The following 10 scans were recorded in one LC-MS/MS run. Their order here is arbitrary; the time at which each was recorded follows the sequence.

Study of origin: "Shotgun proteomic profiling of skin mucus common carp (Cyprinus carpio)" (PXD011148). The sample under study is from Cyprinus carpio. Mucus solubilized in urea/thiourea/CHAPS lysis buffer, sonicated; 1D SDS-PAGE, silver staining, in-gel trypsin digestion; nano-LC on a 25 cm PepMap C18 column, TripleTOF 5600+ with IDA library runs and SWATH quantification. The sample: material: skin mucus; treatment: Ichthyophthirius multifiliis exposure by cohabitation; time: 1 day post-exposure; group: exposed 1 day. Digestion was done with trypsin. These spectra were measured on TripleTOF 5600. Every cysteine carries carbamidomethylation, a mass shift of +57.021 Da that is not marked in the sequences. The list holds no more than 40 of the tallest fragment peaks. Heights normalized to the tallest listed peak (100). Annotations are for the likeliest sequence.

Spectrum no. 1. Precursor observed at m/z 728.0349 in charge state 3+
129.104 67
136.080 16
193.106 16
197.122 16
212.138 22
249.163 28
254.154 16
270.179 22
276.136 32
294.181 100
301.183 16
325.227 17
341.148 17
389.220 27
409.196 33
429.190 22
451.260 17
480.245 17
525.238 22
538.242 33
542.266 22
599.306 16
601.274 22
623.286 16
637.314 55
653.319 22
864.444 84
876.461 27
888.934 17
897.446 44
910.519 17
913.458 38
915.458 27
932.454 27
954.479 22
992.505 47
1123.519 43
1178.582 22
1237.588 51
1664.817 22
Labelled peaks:
212.138	b2-CH4SO
276.136	b2
294.181	y2
389.220	b3
538.242	y4
637.314	y5
864.444	y7
888.934	y15-NH3^2+
897.446	y15^2+
992.505	y8
1237.588	y10
1664.817	y14
Candidate: M[Oxidation]KLEGELKNMQNLVEDFK - 99%
RT (min): 67.2

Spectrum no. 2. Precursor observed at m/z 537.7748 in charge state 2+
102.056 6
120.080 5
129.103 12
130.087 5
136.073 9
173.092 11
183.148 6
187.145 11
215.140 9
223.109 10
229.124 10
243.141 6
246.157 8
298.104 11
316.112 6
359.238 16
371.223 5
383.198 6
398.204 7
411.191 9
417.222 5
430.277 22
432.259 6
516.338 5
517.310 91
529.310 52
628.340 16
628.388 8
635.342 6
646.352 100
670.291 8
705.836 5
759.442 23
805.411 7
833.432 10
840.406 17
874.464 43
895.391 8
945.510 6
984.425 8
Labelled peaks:
102.056	a1
173.092	a2
246.157	y2
298.104	b3-H2O
316.112	b3
359.238	y3
411.191	b4-H2O
430.277	y4
517.310	y5
628.340	y6-H2O
646.352	y6
759.442	y7
874.464	y8
945.510	y9
Candidate: EADLESALAR - 99%
RT (min): 31.5

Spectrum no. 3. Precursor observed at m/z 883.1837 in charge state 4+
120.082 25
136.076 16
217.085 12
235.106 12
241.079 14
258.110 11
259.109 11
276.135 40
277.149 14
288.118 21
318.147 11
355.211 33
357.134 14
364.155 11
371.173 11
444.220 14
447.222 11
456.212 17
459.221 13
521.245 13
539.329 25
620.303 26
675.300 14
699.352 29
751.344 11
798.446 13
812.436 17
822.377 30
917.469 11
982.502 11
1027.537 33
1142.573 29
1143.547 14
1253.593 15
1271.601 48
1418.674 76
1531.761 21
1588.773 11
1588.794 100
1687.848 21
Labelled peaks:
120.082	imm(F)
136.076	imm(Y)
235.106	internal AY
258.110	internal QE
259.109	b2-NH3
276.135	b2
288.118	internal SEA
355.211	y3
447.222	internal GLFE
521.245	b5
539.329	y5
620.303	b6
699.352	y6
751.344	b7
812.436	y7
822.377	b8
917.469	b9-H2O
982.502	y17^2+
1027.537	y9
1142.573	y10
1253.593	y11-H2O
1271.601	y11
1418.674	y12
1531.761	y13
1588.773	y14
1687.848	y15
Candidate: FQSSAVMALQESSEAYLVGLFEDTNLCAIHAK - 98%
RT (min): 124.3

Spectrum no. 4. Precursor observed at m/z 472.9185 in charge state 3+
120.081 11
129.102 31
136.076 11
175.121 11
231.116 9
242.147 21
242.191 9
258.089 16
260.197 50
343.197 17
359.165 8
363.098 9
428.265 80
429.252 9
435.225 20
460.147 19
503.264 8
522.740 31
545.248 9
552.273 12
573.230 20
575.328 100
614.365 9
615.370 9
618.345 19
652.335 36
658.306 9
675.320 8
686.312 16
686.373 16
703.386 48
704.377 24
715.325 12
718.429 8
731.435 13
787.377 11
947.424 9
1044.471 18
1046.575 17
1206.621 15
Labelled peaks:
129.102	y1-H2O
260.197	y2
363.098	internal CSD
435.225	y11^3+
460.147	internal PCSD
573.230	b5
618.345	y5
652.335	y11^2+
686.312	b6
731.435	y6
1046.575	y9
1206.621	y10
Candidate: IPCSDLLKDDLK - 99%
RT (min): 40.4

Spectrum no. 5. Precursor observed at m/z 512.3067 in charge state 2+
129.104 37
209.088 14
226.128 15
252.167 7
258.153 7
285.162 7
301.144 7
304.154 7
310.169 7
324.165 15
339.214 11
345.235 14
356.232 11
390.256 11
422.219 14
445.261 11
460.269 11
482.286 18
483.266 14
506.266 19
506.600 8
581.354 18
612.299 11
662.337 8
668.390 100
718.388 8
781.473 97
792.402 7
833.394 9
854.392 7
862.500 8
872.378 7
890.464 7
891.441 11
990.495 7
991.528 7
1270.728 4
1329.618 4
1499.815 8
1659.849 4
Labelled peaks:
356.232	b3
482.286	y4
581.354	y5
668.390	y6
781.473	y7
Candidate: NKLSVHLGR - 99%
RT (min): 14.0

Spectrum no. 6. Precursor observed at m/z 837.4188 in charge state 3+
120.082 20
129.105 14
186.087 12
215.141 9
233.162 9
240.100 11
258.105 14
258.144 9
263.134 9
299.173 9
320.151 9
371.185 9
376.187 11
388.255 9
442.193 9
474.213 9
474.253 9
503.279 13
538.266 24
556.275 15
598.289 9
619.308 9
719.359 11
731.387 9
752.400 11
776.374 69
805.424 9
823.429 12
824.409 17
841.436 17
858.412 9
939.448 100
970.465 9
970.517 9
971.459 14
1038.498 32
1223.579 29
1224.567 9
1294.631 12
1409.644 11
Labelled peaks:
120.082	imm(F)
186.087	internal NA
240.100	b2-H2O
258.105	b2
371.185	b3
376.187	internal FLD
388.255	y4
503.279	y5
538.266	b5-H2O
556.275	b5
719.359	y7
752.400	b7-H2O
776.374	y8
823.429	b8-H2O
824.409	b8-NH3
841.436	b8
939.448	y9
970.517	b9-H2O
971.459	b9-NH3
1038.498	y10
1223.579	y12
1294.631	y13
1409.644	y14
Candidate: EQINALTAFLDAGQVYGSEDGLAK - 99%
RT (min): 100.2

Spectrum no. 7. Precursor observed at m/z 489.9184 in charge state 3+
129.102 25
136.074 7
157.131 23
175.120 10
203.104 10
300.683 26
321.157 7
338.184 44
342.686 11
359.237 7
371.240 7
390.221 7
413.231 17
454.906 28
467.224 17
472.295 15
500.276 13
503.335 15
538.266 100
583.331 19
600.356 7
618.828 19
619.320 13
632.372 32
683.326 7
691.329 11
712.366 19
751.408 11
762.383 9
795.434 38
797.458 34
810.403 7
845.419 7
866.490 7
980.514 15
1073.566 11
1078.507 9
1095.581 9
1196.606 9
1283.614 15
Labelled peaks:
136.074	imm(Y)
157.131	a2
175.120	y1
503.335	y4
632.372	y5
795.434	y6
980.514	y8
1078.507	y9-NH3
1196.606	y10
1283.614	y11
Candidate: ALSTDNAYESLKR - 99%
RT (min): 22.4

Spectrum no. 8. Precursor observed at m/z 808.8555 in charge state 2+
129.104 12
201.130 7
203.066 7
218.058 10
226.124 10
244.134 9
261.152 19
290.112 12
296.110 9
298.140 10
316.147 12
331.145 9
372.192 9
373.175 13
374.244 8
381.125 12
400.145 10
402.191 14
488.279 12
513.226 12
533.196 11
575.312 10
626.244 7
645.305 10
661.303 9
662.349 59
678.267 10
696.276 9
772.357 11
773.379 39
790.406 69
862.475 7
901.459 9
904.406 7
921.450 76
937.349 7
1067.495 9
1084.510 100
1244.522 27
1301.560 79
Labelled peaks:
129.104	y1-H2O
203.066	b2
218.058	internal GC
261.152	y2
298.140	b3-H2O
316.147	b3
331.145	internal LGC
373.175	b4
374.244	y3
381.125	internal GCY
488.279	y4
533.196	b5
575.312	y5
662.349	y6
678.267	b6-H2O
696.276	b6
773.379	y7-NH3
790.406	y7
904.406	y8-NH3
921.450	y8
937.349	b8-H2O
1067.495	y9-NH3
1084.510	y9
1244.522	y10
1301.560	y11
Candidate: SDLGCYMQSSNLNK - 99%
RT (min): 35.5

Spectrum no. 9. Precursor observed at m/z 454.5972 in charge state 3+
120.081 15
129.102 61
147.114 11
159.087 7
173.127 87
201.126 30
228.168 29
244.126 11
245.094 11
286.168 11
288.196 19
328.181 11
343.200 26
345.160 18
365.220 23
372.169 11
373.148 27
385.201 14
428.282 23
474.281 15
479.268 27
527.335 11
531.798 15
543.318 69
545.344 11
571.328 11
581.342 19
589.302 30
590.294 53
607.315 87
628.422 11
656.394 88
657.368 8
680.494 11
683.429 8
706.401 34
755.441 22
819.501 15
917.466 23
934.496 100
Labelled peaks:
120.081	imm(F)
129.102	y1-H2O
147.114	y1
173.127	a2
201.126	b2
343.200	internal VKD
365.220	y3
428.282	b4
479.268	y4
531.798	y9^2+
543.318	b5
581.342	y10^2+
590.294	y5-NH3
607.315	y5
656.394	b6
706.401	y6
917.466	y8-NH3
934.496	y8
Candidate: SLVKDIVQNFAK - 99%
RT (min): 63.2

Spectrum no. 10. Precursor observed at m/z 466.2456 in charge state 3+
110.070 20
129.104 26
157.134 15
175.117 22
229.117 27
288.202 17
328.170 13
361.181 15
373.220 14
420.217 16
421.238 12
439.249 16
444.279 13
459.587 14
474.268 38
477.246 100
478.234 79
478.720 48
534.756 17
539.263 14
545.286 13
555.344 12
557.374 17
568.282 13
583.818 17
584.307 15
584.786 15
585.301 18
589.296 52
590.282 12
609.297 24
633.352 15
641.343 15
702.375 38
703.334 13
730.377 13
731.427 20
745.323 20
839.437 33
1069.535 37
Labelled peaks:
110.070	imm(H)
175.117	y1
361.181	y3
420.217	y7^2+
474.268	y4
545.286	b10-H2O^2+
583.818	y10^2+
589.296	y5
633.352	y11^2+
702.375	y6
839.437	y7
Candidate: MVEVVHIDIADR - 99%
RT (min): 30.7